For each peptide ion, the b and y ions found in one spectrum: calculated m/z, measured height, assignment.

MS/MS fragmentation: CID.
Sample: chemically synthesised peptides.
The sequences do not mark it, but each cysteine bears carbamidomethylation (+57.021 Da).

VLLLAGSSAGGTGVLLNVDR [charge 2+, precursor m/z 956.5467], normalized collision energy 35
290.1459 56 y(2)
326.2438 59 b(3)
389.2143 106 y(3)
439.3279 70 b(4)
503.2572 536 y(4)
510.3650 135 b(5)
522.2958 25 y(10)^2+
567.3865 100 b(6)
586.3251 11 y(12)^2+
616.3413 448 y(5)
654.4185 96 b(7)
673.3572 12 y(14)^2+
701.8679 17 y(15)^2+
729.4254 710 y(6)
737.3864 103 y(16)^2+
741.4505 106 b(8)
793.9285 155 y(17)^2+
812.4876 339 b(9)
828.4938 106 y(7)
850.4705 294 y(18)^2+
869.5091 171 b(10)
885.5153 430 y(8)
907.0125 33 y(19)^2+
926.5306 199 b(11)
986.5629 197 y(9)
1027.5782 152 b(12)
1043.5844 318 y(10)
1084.5997 49 b(13)
1100.6058 999 y(11)
1171.6429 571 y(12)
1183.6681 237 b(14)
1258.6750 376 y(13)
1296.7522 144 b(15)
1345.7070 192 y(14)
1402.7285 519 y(15)
1409.8362 167 b(16)
1473.7656 245 y(16)
1523.8792 62 b(17)
1586.8496 40 y(17)
1622.9476 88 b(18)
1699.9337 4 y(18)
1737.9745 37 b(19)
1813.0178 1 y(19)

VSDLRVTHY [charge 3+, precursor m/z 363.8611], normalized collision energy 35
160.0737 2 y(2)^2+
182.0812 23 y(1)
187.1077 32 b(2)
210.5975 1 y(3)^2+
260.1317 1 y(4)^2+
286.1635 4 b(5)^2+
302.1347 45 b(3)
319.1401 3 y(2)
335.6978 2 b(6)^2+
338.1823 3 y(5)^2+
386.2216 3 b(7)^2+
394.7243 286 y(6)^2+
415.2187 2 b(4)
420.1878 1 y(3)
452.2378 333 y(7)^2+
454.7511 36 b(8)^2+
495.7538 999 y(8)^2+
519.2562 2 y(4)
571.3198 1 b(5)
670.3882 1 b(6)
675.3573 1 y(5)
771.4359 1 b(7)
788.4413 1 y(6)

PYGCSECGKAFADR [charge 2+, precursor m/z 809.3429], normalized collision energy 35
261.1234 43 b(2)
290.1459 48 y(2)
318.1448 50 b(3)
361.1830 110 y(3)
462.7214 14 y(8)^2+
478.1755 68 b(4)
508.2514 253 y(4)
520.2022 5 b(9)^2+
527.2427 15 y(9)^2+
565.2075 36 b(5)
570.7587 80 y(10)^2+
579.2885 430 y(5)
629.2550 15 b(11)^2+
650.7741 102 y(11)^2+
664.7736 15 b(12)^2+
679.2848 999 y(12)^2+
694.2501 104 b(6)
707.3835 88 y(6)
722.2870 38 b(13)^2+
760.8165 602 y(13)^2+
764.4050 361 y(7)
854.2808 39 b(7)
911.3022 7 b(8)
924.4356 404 y(8)
1039.3972 205 b(9)
1053.4781 157 y(9)
1110.4343 120 b(10)
1140.5103 336 y(10)
1257.5027 116 b(11)
1300.5409 69 y(11)
1328.5398 50 b(12)
1357.5624 237 y(12)
1443.5668 342 b(13)
1520.6257 21 y(13)

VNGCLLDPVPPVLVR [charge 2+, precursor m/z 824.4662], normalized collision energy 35
271.1401 5 b(3)
274.1874 9 y(2)
387.2714 93 y(3)
390.2605 4 y(7)^2+
431.1707 10 b(4)
486.3398 6 y(4)
496.3004 10 y(9)^2+
544.2548 37 b(5)
583.3926 37 y(5)
609.3845 4 y(11)^2+
657.3389 127 b(6)
680.4454 999 y(6)
689.3998 28 y(12)^2+
717.9105 58 y(13)^2+
772.3658 451 b(7)
774.9319 26 y(14)^2+
779.5138 32 y(7)
869.4186 18 b(8)
876.5665 964 y(8)
968.4870 603 b(9)
991.5935 573 y(9)
1065.5398 22 b(10)
1104.6776 212 y(10)
1162.5925 6 b(11)
1217.7616 51 y(11)
1261.6609 112 b(12)
1374.7450 19 b(13)
1377.7922 6 y(12)
1434.8137 32 y(13)
1473.8134 58 b(14)

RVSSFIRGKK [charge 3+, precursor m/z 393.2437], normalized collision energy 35
147.1128 71 y(1)
172.1080 1 b(3)^2+
244.6688 7 y(4)^2+
256.1768 10 b(2)
275.2078 12 y(2)
289.1583 4 b(5)^2+
301.2108 14 y(5)^2+
332.2292 19 y(3)
343.2088 7 b(3)
374.7451 51 y(6)^2+
418.2610 17 y(7)^2+
423.7509 50 b(7)^2+
430.2408 52 b(4)
452.2616 32 b(8)^2+
461.7771 54 y(8)^2+
488.3304 13 y(4)
511.3113 20 y(9)^2+
516.3091 999 b(9)^2+
577.3093 40 b(5)
601.4144 10 y(5)
690.3933 6 b(6)
835.5148 1 y(7)
846.4944 1 b(7)
903.5159 1 b(8)
922.5469 4 y(8)

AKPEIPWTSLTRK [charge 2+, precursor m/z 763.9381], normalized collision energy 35
297.1921 4 b(3)
303.2139 4 y(2)
353.2163 2 y(6)^2+
404.2616 17 y(3)
426.2347 7 b(4)
446.2560 3 y(7)^2+
462.2529 3 b(8)^2+
494.7823 24 y(8)^2+
517.3456 35 y(4)
539.3188 52 b(5)
551.3244 79 y(9)^2+
562.3110 6 b(10)^2+
604.3777 26 y(5)
615.8457 11 y(10)^2+
636.3715 7 b(6)
664.3721 999 y(11)^2+
690.8853 17 b(12)^2+
705.4254 35 y(6)
728.4196 36 y(12)^2+
822.4509 5 b(7)
891.5047 17 y(7)
923.4985 7 b(8)
988.5574 480 y(8)
1010.5306 45 b(9)
1101.6415 44 y(9)
1123.6146 19 b(10)
1224.6624 4 b(11)
1230.6841 11 y(10)
1327.7368 107 y(11)
1380.7634 6 b(12)

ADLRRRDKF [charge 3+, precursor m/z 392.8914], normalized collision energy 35
166.0863 97 y(1)
187.0713 62 b(2)
228.6319 4 b(4)^2+
283.1583 22 y(4)^2+
294.1812 999 y(2)
306.6824 18 b(5)^2+
361.2088 48 y(5)^2+
384.7330 374 b(6)^2+
409.2082 37 y(3)
439.2594 5 y(6)^2+
442.2465 707 b(7)^2+
456.2565 6 b(4)
495.8014 201 y(7)^2+
506.2939 263 b(8)^2+
553.3149 21 y(8)^2+
565.3093 7 y(4)
612.3576 122 b(5)
768.4587 1 b(6)
883.4857 1 b(7)